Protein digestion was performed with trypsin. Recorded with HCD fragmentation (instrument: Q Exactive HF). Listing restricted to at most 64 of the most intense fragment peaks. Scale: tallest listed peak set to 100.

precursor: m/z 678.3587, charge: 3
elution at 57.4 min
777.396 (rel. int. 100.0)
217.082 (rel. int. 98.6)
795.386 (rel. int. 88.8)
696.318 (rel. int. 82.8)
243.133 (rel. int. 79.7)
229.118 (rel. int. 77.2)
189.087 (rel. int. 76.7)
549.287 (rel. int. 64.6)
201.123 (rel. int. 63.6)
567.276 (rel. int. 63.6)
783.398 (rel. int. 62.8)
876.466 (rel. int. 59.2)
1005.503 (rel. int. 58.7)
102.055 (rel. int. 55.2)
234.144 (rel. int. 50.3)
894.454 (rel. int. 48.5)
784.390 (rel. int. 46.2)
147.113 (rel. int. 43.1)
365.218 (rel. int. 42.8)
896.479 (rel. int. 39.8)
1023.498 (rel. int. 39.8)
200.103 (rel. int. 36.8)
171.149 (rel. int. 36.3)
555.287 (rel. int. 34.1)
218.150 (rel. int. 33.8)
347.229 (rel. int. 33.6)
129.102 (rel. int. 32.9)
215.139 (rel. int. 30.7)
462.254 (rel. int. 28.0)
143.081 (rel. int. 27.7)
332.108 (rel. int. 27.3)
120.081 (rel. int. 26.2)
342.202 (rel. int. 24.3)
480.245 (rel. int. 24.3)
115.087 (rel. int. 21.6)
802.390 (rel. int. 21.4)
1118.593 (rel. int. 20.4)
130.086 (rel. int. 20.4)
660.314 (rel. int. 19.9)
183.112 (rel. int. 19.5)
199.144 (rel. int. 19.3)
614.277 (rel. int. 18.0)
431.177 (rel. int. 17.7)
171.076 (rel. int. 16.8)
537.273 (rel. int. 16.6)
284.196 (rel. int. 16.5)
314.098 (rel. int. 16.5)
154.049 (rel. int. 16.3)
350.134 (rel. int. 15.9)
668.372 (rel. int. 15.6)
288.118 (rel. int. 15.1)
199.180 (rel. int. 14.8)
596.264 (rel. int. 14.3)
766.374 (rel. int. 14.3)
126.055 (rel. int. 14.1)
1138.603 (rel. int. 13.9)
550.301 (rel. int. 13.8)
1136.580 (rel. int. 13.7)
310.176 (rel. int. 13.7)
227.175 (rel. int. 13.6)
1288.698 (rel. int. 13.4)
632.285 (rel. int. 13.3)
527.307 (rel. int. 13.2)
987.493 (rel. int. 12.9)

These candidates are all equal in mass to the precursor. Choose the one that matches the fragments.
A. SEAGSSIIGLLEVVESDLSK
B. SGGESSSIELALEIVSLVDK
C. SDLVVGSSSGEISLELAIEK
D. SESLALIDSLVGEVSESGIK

Pick A, SEAGSSIIGLLEVVESDLSK. The number of matched b and y ions is 14 for A, 1 for B, 2 for C and 2 for D.

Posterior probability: 0.99
Matched peaks:
| m/z | ion |
|---|---|
| 147.113 | y1 +K |
| 234.144 | y2 +S |
| 347.229 | y3 +L |
| 462.254 | y4 +D |
| 549.287 | y5 +S |
| 777.396 | y7 +VE |
| 876.466 | y8 +V |
| 1005.503 | y9 +E |
| 1118.593 | y10 +L |
| 1288.698 | y12 +GL |
| 217.082 | b2 +SE |
| 288.118 | b3 +A |
| 632.285 | b7 |
| 802.390 | b9 +IG |
| 129.102 | y1-H2O |
| 130.086 | y1-NH3 |
| 660.314 | y6-H2O |
| 987.493 | y9-H2O |
| 614.277 | b7-H2O |
| 189.087 | a2 |
| 284.196 | int IIG |
| 314.098 | int ESD-H2O |
| 332.108 | int ESD |
| 342.202 | int LEV |
| 431.177 | int VESD |
| 102.055 | immonium E |